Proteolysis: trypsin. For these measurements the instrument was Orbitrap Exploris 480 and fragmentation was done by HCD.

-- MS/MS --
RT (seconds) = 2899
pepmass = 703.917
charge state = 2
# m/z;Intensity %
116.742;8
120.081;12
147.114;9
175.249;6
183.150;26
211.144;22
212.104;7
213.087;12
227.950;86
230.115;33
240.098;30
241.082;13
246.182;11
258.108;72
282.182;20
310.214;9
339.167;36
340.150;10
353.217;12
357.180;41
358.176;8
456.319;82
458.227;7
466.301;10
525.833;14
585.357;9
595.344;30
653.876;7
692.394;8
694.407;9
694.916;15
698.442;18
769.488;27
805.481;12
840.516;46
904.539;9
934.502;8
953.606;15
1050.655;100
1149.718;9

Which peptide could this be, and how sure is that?
QEVPLAALEPLVK
Probability correct: 99%

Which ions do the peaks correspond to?
y10 (1050.655); y4 (456.319); b2 (258.108); y8 (840.516); b3 (357.180); b3-H2O (339.167); a2 (230.115); b2-H2O (240.098); int. PLAALE (595.344); y7 (769.488); int. PL-CO (183.150); int. PL (211.144); int. PLA (282.182); y6 (698.442); prec-H2O 2+ (694.916); y9 (953.606); y10 2+ (525.833); b2-NH3 (241.082); int. PLAA (353.217); y2 (246.182); int. PLAAL (466.301); b3-NH3 (340.150); y11 (1149.718); int. VPL (310.214); y5 (585.357); y1 (147.114); b9-NH3 (934.502)

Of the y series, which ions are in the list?
y1, y2, y4, y5, y6, y7, y8, y9, y10 and y11.

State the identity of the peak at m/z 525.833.
m/z 525.833 is assigned as y10 2+, that is, the last 10 residues (PLAALEPLVK), charge 2+.

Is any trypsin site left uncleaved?
None were missed.